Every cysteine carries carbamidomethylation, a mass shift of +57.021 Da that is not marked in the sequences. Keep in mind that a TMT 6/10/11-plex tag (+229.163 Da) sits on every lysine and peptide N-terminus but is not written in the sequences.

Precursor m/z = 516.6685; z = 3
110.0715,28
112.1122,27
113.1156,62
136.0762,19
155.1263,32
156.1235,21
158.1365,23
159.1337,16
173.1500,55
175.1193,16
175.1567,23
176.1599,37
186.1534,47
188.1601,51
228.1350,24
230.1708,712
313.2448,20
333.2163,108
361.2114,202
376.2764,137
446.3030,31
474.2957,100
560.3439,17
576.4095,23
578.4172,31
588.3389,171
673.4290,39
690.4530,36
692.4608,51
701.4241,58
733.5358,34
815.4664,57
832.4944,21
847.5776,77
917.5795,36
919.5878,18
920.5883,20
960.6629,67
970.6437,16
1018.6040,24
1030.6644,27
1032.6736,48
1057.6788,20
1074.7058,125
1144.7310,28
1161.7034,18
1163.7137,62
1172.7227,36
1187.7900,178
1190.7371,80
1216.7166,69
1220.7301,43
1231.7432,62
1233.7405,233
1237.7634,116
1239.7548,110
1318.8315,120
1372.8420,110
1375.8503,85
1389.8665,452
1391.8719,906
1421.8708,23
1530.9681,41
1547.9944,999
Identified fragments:
* 376.2764 = y(1) +K
* 733.5358 = y(2) +K
* 847.5776 = y(3) +N
* 960.6629 = y(4) +I
* 1074.7058 = y(5) +N
* 1187.7900 = y(6) +L
* 361.2114 = b(1) +M
* 474.2957 = b(2) +L
* 588.3389 = b(3) +N
* 701.4241 = b(4) +I
* 815.4664 = b(5) +N
* 1172.7227 = b(6) +K
* 1057.6788 = y(5)-NH3
* 333.2163 = a(1)
* 446.3030 = a(2)
* 560.3439 = a(3)
* 673.4290 = a(4)
* 1144.7310 = a(6)
* 1547.9944 = precursor
* 230.1708 = intact tag
Best candidate: MLNINKK
Probability: 99%
Chemical formula: C61[13C]12H129N14[15N]3O16S
Theoretical neutral mass: 1546.9838 Da
Intensity explained: 49%
Backbone bonds with an ion: 6 of 6
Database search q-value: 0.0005
Protein match: Nucleolar transcription factor 1 (UBTF, P17480)
Location: 379-385
Protein's organism: Homo sapiens
Neutral mass: 1546.984 Da
Order not shown by the fragments: none

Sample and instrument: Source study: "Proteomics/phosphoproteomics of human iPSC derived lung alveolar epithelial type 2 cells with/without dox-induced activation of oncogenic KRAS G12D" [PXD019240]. Organism(s): Homo sapiens. Experimental condition: strain: iPSC line with NKX2-1 GFP and SFTPC tdTomato reporters; material: iPSC-derived alveolar epithelial type 2 cells; genotype: doxycycline-inducible KRAS G12D in AAVS1; extract: whole proteome; tmt mix: doxycycline vs vehicle. Peptides were generated by digestion with trypsin. Instrument of acquisition: Q Exactive HF-X. Note that fragments of known charge are reported as if singly charged.